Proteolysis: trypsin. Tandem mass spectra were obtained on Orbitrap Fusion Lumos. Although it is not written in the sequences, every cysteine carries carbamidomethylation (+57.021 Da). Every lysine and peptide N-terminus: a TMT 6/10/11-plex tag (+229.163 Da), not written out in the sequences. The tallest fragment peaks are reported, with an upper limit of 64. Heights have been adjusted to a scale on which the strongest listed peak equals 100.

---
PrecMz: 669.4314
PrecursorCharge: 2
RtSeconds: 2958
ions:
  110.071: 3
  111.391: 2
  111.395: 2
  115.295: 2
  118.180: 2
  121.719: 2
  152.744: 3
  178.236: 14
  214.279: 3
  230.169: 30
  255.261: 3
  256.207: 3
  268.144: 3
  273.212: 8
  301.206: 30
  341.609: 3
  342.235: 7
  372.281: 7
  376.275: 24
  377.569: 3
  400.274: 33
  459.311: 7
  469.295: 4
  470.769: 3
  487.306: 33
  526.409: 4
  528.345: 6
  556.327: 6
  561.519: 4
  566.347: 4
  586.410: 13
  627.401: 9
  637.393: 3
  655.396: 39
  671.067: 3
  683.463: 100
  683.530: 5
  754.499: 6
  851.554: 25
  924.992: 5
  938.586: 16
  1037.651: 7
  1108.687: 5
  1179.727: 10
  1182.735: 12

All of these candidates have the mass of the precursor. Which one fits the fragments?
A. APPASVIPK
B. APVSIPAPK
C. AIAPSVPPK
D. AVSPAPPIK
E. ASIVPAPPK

AVSPAPPIK, option D. b and y ions matched in the spectrum: 5 for A, 4 for B, 3 for C, 12 for D and 3 for E.

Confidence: 99%
Annotation: y4 (683.463), b5 (655.396), b3 (487.306), b2 (400.274), whole tag (230.169), b1 (301.206), y6 (851.554), y1 (376.275), y7 (938.586), y3 (586.410), a5 (627.401), a1 (273.212), a2 (372.281), a3 (459.311), y8 (1037.651), y4^2+ (342.235), y5 (754.499), b3-18 (469.295), b4-18 (566.347)